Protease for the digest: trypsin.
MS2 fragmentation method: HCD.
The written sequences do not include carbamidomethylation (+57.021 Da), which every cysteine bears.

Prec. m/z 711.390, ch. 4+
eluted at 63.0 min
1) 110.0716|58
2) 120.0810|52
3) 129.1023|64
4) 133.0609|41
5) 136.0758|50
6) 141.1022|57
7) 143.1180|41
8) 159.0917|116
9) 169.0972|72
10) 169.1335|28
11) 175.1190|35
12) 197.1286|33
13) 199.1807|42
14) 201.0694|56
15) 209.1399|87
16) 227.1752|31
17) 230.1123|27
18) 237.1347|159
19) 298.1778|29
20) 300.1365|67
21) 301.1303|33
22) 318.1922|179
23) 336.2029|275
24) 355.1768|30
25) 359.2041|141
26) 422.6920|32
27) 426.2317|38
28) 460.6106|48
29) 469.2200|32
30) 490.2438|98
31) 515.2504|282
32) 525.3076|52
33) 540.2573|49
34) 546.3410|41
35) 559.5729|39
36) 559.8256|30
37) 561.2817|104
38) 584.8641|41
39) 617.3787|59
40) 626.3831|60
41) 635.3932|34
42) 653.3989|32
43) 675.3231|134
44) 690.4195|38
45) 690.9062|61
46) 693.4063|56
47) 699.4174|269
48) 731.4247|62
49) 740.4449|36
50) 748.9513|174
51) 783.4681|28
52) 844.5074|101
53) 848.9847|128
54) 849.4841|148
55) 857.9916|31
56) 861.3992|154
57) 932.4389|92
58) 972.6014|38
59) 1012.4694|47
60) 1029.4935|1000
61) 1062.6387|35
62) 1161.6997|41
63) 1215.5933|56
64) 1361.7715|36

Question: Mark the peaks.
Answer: 1029.4935 (y(9)); 515.2504 (y(9)++); 336.2029 (b(3)); 699.4174 (b(13)++); 318.1922 (b(3)-H2O); 748.9513 (b(14)++); 237.1347 (b(2)); 861.3992 (y(7)); 849.4841 (b(16)-H2O++ isotope); 359.2041 (y(3)); 675.3231 (y(6)); 848.9847 (b(16)-H2O++); 159.0917 (imm W); 561.2817 (y(5)); 844.5074 (b(8)); 490.2438 (y(4)); 932.4389 (y(8)); 209.1399 (a(2)); 169.0972 (int(PA)); 300.1365 (int(AMP)); 731.4247 (b(7)); 690.9062 (b(13)-NH3++); 626.3831 (b(12)-H2O++); 617.3787 (b(6)); 110.0716 (imm H); 141.1022 (int(PA-CO)); 1215.5933 (y(11)); 540.2573 (int(PAWNA)); 1012.4694 (y(9)-NH3); 546.3410 (b(5)); 584.8641 (b(11)++); 426.2317 (int(PVTQ)); 972.6014 (b(9)); 740.4449 (b(14)-NH3++); 175.1190 (y(1)); 635.3932 (b(12)++); 301.1303 (int(WN)); 197.1286 (int(VP)); 422.6920 (y(7)-NH3++); 469.2200 (int(PAWN)); 857.9916 (b(16)++); 355.1768 (int(PAW)); 298.1778 (int(PVT)); 169.1335 (int(VP-CO)); 230.1123 (int(TQ))

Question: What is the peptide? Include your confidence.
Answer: HVVPLANLKPVTQVMSVPAWNAMPSR (high)

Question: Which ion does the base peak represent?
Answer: m/z 1029.4935 is y(9): the last 9 residues (PAWNAMPSR), charge 1+.

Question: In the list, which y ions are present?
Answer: y1, y3, y4, y5, y6, y7, y8, y9 and y11.

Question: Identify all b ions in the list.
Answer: b2, b3, b5, b6, b7, b8, b9, b11, b12, b13, b14 and b16.

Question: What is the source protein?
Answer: UDP-N-acetylglucosamine transferase subunit ALG13 (ALG13, Q9NP73), residues 535 to 560.